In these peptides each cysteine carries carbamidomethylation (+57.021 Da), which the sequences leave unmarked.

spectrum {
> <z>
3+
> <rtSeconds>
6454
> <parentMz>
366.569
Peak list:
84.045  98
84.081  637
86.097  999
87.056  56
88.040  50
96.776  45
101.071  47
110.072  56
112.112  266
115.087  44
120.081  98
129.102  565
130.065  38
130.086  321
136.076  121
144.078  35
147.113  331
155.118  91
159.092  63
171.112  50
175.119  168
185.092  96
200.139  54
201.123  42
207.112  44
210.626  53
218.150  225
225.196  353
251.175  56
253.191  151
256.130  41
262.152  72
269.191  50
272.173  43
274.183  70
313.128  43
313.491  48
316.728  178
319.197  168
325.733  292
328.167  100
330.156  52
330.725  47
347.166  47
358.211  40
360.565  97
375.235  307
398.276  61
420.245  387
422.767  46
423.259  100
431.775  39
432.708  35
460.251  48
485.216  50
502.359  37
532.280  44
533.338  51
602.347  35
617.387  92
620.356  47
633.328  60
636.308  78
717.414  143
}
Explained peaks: y(1)+ +K (147.113); y(2)+ +A (218.150); y(3)+ +T (319.197); y(4)+ +T (420.245); y(4)++ (210.626); y(6)+ +SI (620.356); y(7)+ +P (717.414); y(8)++ +K (423.259); b(2)+ +[Delta:H(2)C(2)]-LL (253.191); y(1)-H2O+ (129.102); y(1)-NH3+ (130.086); y(2)-H2O+ (200.139); y(2)-NH3+ (201.123); y(6)-H2O+ (602.347); b(5)-H2O++ (274.183); b(6)-H2O++ (330.725); b(8)-H2O++ (431.775); a(1)+ (112.112); a(2)+ (225.196); precursor-H2O+++ (360.565); int PS (185.092); Imm-K-NH3 (84.081); Imm-L/I (86.097)
Candidates:
1. [Delta:H(2)C(2)]-LLKPSITTAK, likely
Precursor neutral mass: 1096.685 Da

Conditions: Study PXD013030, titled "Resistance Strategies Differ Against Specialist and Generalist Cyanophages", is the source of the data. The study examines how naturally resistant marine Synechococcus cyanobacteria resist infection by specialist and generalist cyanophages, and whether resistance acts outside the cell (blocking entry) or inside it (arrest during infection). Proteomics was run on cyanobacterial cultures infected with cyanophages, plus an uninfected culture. The sample: organism: Synechococcus; treatment: cyanophage infection. Proteins were cut into peptides with trypsin. Mass spectrometer Q Exactive, fragmentation HCD.